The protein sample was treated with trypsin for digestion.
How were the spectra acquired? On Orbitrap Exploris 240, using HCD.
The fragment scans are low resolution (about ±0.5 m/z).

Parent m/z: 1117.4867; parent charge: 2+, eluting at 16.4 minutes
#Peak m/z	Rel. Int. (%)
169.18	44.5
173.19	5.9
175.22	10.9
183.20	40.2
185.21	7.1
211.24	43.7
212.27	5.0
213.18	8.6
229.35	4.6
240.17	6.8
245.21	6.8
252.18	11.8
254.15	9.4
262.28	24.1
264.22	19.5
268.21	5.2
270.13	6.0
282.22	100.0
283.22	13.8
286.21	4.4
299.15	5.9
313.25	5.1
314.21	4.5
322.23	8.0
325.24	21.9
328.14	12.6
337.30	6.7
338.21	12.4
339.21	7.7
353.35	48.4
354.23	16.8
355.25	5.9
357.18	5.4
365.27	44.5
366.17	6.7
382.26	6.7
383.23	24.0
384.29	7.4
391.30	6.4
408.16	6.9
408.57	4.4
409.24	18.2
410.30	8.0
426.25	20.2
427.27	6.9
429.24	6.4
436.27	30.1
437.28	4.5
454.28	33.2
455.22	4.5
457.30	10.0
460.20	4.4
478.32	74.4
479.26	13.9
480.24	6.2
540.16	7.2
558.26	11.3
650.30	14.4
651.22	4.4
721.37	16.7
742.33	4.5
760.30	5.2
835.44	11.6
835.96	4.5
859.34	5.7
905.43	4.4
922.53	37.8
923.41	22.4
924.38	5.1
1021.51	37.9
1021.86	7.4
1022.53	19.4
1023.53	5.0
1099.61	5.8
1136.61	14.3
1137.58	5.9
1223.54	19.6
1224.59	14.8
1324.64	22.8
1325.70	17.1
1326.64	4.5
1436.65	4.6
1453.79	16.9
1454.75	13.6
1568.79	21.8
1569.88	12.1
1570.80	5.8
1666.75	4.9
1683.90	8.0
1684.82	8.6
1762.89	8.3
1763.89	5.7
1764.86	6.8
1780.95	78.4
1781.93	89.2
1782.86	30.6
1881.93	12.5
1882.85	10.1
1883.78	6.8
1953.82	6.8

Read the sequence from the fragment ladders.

The neutral mass of the precursor (m/z 1117.4867, 2+) is 2232.959 Da.

Stepping through the y ions from the C-terminus, beginning from water plus a proton (19.018):
y1 175.22: +156.20 = R
y2 262.28: +87.06 = S
y3 391.30: +129.02 = E
y4 478.32: +87.02 = S
y6 650.30: +171.98 = a gap that may be A + T, or D + G (this step gives no order)
y7 721.37: +71.07 = A
y8 835.44: +114.07 = N
y9 922.53: +87.09 = S
y10 1021.51: +98.98 = V
y11 1136.61: +115.10 = D
y12 1223.54: +86.93 = S
y13 1324.64: +101.10 = T
y14 1453.79: +129.15 = E
y15 1568.79: +115.00 = D
y17 1780.95: +212.16 = a gap that may be D + P, or L/I + V (this step gives no order)
y18 1881.93: +100.98 = T
Beyond the last y ion, up to the whole peptide (MH+): 352.04 = a gap, left open

b ladder from the N-terminus, baseline proton = 1.007:
b2 169.18: +168.17 = a gap that may be A + P (this step gives no order)
b3 282.22: +113.04 = L/I
b4 353.35: +71.13 = A
b5 454.28: +100.93 = T

From these steps alone: {168.17}LAT{212.16}DETSDVSNA{171.98}SESR. Read L as L or I.

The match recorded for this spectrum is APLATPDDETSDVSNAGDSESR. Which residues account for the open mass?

168.17 Da is AP, whose residues add up to 168.090.
212.16 Da is PD, whose residues add up to 212.080.
171.98 Da is GD, whose residues add up to 172.048.
Calculated mass 2232.962 Da; observed 2232.959 Da.

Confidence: very strong
Labelled peaks:
175.22 → y1
262.28 → y2
391.30 → y3
478.32 → y4
650.30 → y6
721.37 → y7
835.44 → y8
922.53 → y9
1021.51 → y10
1136.61 → y11
1223.54 → y12
1324.64 → y13
1453.79 → y14
1568.79 → y15
1780.95 → y17
1881.93 → y18
169.18 → b2
282.22 → b3
353.35 → b4
454.28 → b5
245.21 → y2-17
905.43 → y9-17
1436.65 → y14-17
1666.75 → y16-17
264.22 → b3-18
436.27 → b5-18
254.15 → a3
325.24 → a4
354.23 → b4 M+1
455.22 → b5 M+1
479.26 → y4 M+1
651.22 → y6 M+1
923.41 → y9 M+1
1137.58 → y11 M+1
1224.59 → y12 M+1
1325.70 → y13 M+1
1454.75 → y14 M+1
1569.88 → y15 M+1
1781.93 → y17 M+1
1882.85 → y18 M+1